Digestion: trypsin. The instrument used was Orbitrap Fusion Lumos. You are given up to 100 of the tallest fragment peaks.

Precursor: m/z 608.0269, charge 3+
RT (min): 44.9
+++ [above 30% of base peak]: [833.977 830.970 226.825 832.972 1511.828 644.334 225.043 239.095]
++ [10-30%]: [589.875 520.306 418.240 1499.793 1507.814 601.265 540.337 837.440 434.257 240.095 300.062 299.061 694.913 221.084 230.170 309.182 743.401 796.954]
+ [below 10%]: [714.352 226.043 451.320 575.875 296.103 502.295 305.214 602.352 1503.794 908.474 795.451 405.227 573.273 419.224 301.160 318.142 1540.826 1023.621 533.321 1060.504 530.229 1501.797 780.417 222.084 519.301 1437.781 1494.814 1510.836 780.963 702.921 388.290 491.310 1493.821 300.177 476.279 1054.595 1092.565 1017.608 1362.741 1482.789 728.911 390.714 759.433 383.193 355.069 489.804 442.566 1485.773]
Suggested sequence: [TMTpro]-EVNK[TMTpro]VPEGVSR - 0.99
Modifications: a TMTpro tag on the N-terminus and a TMTpro tag on K4; Formula: C67[13C]14H138N18[15N]4O24; Theoretical neutral mass: 1821.0605 Da; Share of listed intensity explained: 19%; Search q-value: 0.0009; Precursor neutral mass: 1821.059 Da; Stretches of unproven order: N3-K4, P6-E7, G8-V9, S10-R11
Matched peaks:
y4: 418.240
y6: 644.334
y7: 743.401
y10^2: 694.913
b1: 434.257
b2: 533.321
b4^2: 540.337
b5^2: 589.875
b7^2: 702.921
b9^2: 780.963
precursor-17^3: 602.352
whole tag: 305.214